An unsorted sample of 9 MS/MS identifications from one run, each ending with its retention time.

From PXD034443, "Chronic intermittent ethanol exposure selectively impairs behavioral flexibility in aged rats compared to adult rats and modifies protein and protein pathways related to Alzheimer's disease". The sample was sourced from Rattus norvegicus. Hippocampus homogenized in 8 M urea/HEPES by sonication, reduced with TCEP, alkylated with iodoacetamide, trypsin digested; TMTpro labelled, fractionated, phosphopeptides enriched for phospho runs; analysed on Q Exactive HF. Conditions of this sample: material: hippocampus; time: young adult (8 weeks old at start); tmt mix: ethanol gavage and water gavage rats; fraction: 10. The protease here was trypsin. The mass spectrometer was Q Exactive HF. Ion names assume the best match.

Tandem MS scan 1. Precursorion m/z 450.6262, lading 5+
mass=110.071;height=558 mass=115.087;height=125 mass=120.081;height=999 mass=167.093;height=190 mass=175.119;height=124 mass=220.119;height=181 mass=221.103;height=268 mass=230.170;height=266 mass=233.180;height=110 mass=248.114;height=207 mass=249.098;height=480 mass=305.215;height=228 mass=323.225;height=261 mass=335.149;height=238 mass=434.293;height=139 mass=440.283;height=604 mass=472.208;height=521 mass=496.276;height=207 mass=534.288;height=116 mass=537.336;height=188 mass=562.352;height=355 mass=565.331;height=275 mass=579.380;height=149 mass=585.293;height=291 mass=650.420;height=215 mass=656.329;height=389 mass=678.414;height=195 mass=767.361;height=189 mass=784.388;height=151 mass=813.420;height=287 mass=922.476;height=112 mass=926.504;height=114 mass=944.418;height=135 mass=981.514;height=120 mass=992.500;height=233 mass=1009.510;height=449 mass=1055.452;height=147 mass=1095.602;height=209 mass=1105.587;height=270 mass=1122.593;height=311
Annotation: y1 +R 175.119; y2 +C[Carbamidomethyl] 335.149; y3 +H 472.208; y4 +I 585.293; y5 +A 656.329; y6 +Q 784.388; y7 +C[Carbamidomethyl] 944.418; y6-NH3 767.361; y8-NH3 1055.452; b4-NH3 813.420; b5-NH3 926.504; imm(H) 110.071; imm(F) 120.081; whole tag 305.215
Call: [TMTpro]-QHPYLFSQC[Carbamidomethyl]QAIHC[Carbamidomethyl]R
Posterior probability: 0.99
Other candidates: none
RT: 34.8 min

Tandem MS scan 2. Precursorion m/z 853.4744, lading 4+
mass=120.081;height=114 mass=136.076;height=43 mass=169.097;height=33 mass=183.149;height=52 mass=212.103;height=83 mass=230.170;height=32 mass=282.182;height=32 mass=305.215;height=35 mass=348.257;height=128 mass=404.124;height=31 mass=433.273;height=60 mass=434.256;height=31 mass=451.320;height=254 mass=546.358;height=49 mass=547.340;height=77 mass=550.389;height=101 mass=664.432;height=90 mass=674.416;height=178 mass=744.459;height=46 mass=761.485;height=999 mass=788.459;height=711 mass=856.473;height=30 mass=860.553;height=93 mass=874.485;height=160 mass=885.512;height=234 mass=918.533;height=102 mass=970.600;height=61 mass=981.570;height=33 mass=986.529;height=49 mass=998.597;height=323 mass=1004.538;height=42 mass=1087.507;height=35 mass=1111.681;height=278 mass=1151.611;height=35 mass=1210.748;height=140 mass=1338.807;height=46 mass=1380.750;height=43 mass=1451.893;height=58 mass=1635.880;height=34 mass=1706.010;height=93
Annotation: y1 +K[TMTpro] 451.320; y2 +V 550.389; y3 +N 664.432; y4 +P 761.485; y5 +V 860.553; b1 +[TMTpro]-Q 433.273; b2 +L 546.358; b3 +Q 674.416; b4 +N 788.459; b5 +P 885.512; b6 +L 998.597; b7 +I 1111.681; b8 +V 1210.748; b9 +Q 1338.807; b10 +L 1451.893; y4-NH3 744.459; b6-NH3 981.570; a6 970.600; internal-PA 169.097; internal-NP 212.103; internal-PAL 282.182; internal-C[Carbamidomethyl]DQ 404.124; whole tag 305.215
Call: [TMTpro]-QLQNPLIVQLC[Carbamidomethyl]DQWDNPALVPNVK[TMTpro]
Posterior probability: 0.99
Other candidates: none
RT: 100.7 min

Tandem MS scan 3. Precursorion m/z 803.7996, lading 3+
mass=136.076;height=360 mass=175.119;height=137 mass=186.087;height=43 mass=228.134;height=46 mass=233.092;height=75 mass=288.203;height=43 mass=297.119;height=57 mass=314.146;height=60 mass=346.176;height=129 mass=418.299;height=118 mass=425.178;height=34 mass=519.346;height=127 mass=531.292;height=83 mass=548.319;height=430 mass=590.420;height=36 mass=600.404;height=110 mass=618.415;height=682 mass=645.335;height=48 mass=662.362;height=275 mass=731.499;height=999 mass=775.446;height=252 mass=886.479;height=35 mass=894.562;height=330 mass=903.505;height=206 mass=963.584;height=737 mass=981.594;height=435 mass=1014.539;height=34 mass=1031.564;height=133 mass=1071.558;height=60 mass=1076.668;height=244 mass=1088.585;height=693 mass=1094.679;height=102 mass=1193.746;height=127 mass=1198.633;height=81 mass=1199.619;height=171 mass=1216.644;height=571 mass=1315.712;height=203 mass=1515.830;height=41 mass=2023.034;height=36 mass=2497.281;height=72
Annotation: y1 +R 175.119; y2 +L 288.203; y4 +PY 548.319; y5 +N 662.362; y6 +L 775.446; y7 +Q 903.505; y8 +Q 1031.564; y9 +G 1088.585; y10 +Q 1216.644; y11 +V 1315.712; y13 +SL 1515.830; b1 +[TMTpro]-I 418.299; b2 +T 519.346; b3 +V 618.415; b4 +L 731.499; b5 +Y 894.562; b6 +S 981.594; b7 +L 1094.679; b8 +V 1193.746; y4-NH3 531.292; y5-NH3 645.335; y7-NH3 886.479; y8-NH3 1014.539; y9-NH3 1071.558; y10-NH3 1199.619; b3-H2O 600.404; b6-H2O 963.584; b7-H2O 1076.668; a3 590.420; internal-QG 186.087; internal-VQ 228.134; internal-QGQ 314.146; imm(Y) 136.076
Call: [TMTpro]-ITVLYSLVQGQQLNPYLR
Posterior probability: 0.99
Other candidates: none
RT: 101.8 min

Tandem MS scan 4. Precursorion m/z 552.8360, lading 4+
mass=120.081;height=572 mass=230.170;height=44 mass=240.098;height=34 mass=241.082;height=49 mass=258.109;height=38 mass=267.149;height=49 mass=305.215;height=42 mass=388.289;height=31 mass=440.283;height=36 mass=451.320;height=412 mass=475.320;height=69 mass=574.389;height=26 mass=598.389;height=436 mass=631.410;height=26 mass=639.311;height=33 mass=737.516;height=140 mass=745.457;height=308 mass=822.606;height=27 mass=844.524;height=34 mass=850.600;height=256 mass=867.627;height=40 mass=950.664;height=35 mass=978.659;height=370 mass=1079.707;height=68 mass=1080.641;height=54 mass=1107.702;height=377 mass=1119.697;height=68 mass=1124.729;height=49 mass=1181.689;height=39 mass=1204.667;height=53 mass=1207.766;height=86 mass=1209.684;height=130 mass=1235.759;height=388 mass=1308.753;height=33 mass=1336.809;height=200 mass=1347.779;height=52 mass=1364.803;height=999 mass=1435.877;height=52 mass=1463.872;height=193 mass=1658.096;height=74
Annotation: y1 +K[TMTpro] 451.320; y2 +F 598.389; y3 +F 745.457; y4 +V 844.524; b1 +[TMTpro]-K[TMTpro] 737.516; b2 +L 850.600; b3 +Q 978.659; b4 +E 1107.702; b5 +Q 1235.759; b6 +E 1364.803; b7 +V 1463.872; b6-NH3 1347.779; a2 822.606; a3 950.664; a4 1079.707; a5 1207.766; a6 1336.809; a7 1435.877; internal-QE-H2O 240.098; internal-QE 258.109; imm(F) 120.081; whole tag 305.215
Call: [TMTpro]-K[TMTpro]LQEQEVFFK[TMTpro]
Posterior probability: 0.99
Other candidates: none
RT: 67.9 min

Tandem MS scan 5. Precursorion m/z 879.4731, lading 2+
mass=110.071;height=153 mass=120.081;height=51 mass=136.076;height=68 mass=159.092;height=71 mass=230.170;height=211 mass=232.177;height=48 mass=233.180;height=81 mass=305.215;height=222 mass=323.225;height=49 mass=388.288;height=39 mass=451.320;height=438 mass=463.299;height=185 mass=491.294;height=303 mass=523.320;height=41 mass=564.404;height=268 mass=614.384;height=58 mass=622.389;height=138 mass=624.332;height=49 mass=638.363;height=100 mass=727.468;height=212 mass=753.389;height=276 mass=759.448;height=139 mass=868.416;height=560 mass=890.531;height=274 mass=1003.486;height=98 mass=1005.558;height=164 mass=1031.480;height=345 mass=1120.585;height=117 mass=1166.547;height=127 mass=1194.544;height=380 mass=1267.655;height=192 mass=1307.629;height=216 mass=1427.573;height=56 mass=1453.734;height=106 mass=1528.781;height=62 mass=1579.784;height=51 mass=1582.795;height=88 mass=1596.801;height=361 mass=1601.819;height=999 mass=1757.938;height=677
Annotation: y1 +K[TMTpro] 451.320; y2 +L 564.404; y3 +Y 727.468; y4 +Y 890.531; y5 +D 1005.558; y6 +D 1120.585; y7 +F 1267.655; b1 +[TMTpro]-W 491.294; b2 +F 638.363; b3 +D 753.389; b4 +D 868.416; b5 +Y 1031.480; b6 +Y 1194.544; b7 +L 1307.629; a1 463.299; a5 1003.486; a6 1166.547; parent 1757.938; imm(F) 120.081; imm(Y) 136.076; imm(W) 159.092; whole tag 305.215
Call: [TMTpro]-WFDDYYLK[TMTpro]
Posterior probability: 0.99
Other candidates: none
RT: 88.5 min

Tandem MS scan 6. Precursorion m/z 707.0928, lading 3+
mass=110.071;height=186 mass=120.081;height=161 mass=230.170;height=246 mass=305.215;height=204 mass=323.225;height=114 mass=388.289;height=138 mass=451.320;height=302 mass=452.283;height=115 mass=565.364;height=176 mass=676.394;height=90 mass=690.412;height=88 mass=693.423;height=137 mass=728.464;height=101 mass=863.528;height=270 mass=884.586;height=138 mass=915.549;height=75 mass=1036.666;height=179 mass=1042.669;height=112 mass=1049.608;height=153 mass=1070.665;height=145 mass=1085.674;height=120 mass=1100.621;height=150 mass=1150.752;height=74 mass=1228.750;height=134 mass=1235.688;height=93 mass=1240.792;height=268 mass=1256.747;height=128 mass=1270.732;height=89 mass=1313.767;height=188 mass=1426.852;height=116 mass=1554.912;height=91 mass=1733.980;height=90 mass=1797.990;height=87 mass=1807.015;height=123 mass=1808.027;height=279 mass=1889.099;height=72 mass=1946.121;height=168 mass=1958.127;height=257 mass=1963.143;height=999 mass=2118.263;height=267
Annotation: y1 +K[TMTpro] 451.320; y2 +N 565.364; y3 +Q 693.423; y5 +GL 863.528; y6 +W 1049.608; y7 +W 1235.688; b1 +[TMTpro]-F 452.283; b2 +K[TMTpro] 884.586; b3 +W 1070.665; b4 +W 1256.747; b5 +G 1313.767; b6 +L 1426.852; b7 +Q 1554.912; y3-NH3 676.394; a3 1042.669; a4 1228.750; imm(F) 120.081; whole tag 305.215
Call: [TMTpro]-FK[TMTpro]WWGLQNK[TMTpro]
Posterior probability: 0.99
Other candidates: none
RT: 77.2 min

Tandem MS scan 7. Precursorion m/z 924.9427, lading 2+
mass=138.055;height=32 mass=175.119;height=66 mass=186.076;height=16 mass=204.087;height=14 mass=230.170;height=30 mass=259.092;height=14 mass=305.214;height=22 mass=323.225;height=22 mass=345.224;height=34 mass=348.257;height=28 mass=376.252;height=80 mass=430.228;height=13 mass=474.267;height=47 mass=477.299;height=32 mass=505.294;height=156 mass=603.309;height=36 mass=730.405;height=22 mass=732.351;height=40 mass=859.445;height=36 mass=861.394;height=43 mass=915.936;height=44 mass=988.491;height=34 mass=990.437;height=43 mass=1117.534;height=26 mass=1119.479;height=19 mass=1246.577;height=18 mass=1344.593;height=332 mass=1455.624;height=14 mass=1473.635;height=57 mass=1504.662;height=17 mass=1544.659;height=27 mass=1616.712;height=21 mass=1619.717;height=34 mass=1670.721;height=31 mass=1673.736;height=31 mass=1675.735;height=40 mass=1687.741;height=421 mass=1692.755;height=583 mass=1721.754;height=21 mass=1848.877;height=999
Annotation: y1 +R 175.119; y3 +AV 345.224; y4 +E 474.267; y5 +E 603.309; y6 +E 732.351; y7 +E 861.394; y8 +E 990.437; y9 +E 1119.479; y11 +PQ 1344.593; y12 +E 1473.635; b1 +[TMTpro]-A 376.252; b2 +E 505.294; b4 +PQ 730.405; b5 +E 859.445; b6 +E 988.491; b7 +E 1117.534; b8 +E 1246.577; b10 +EE 1504.662; y12-H2O 1455.624; a1 348.257; a2 477.299; parent-H2O^2 915.936; parent 1848.877; whole tag 305.214
Call: [TMTpro]-AEPQEEEEEEAVR
Posterior probability: 0.99
Other candidates: none
RT: 37.0 min

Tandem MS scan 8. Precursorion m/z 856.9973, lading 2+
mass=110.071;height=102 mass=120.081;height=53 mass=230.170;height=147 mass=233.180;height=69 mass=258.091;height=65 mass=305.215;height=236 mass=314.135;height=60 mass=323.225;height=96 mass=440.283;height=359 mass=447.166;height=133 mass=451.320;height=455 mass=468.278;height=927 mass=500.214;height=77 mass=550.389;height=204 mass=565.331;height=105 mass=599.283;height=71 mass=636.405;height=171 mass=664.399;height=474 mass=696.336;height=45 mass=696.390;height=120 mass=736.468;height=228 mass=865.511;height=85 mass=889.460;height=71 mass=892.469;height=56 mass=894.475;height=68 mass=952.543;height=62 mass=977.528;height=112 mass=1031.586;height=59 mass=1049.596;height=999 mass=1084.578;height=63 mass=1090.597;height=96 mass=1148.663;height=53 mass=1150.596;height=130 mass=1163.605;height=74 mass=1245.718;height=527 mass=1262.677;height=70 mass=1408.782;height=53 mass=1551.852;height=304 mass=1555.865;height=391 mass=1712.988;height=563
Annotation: y1 +K[TMTpro] 451.320; y2 +V 550.389; y3 +W 736.468; y4 +E 865.511; y5 +S 952.543; y6 +P 1049.596; y7 +V 1148.663; y8 +P 1245.718; b1 +[TMTpro]-Y 468.278; b2 +P 565.331; b3 +V 664.399; b6 +PSE 977.528; b7 +W 1163.605; b8 +V 1262.677; y6-H2O 1031.586; a1 440.283; a3 636.405; parent 1712.988; internal-PSE 314.135; internal-PSEW 500.214; internal-PSEWV 599.283; internal-PVPSEW 696.336; whole tag 305.215
Call: [TMTpro]-YPVPSEWVK[TMTpro]
Posterior probability: 0.99
Other candidates: none
RT: 77.6 min

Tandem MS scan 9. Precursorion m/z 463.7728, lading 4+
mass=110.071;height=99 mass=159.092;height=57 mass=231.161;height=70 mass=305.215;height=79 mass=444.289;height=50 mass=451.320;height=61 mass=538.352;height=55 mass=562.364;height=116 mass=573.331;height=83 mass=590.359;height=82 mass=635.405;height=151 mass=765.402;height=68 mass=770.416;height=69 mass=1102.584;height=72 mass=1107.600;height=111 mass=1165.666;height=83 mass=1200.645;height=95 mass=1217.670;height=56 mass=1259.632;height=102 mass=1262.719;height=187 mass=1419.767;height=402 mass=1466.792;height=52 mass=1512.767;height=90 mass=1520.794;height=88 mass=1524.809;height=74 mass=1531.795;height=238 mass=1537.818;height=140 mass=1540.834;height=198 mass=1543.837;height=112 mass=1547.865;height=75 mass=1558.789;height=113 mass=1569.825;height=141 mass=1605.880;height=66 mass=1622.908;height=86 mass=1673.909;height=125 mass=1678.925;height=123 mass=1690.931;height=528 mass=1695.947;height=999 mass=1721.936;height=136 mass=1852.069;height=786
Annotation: y1 +K[TMTpro] 451.320; y2 +S 538.352; y3 +P 635.405; y7 1165.666; y8 +P 1262.719; b1^2 +[TMTpro]-R 231.161; b2 +E 590.359; b7 1217.670; b2-NH3 573.331; b7-NH3 1200.645; a2 562.364; parent 1852.069; imm(W) 159.092; whole tag 305.215
Call: [TMTpro]-REPSTWRPSK[TMTpro]
Posterior probability: 0.99
Other candidates: none
RT: 33.4 min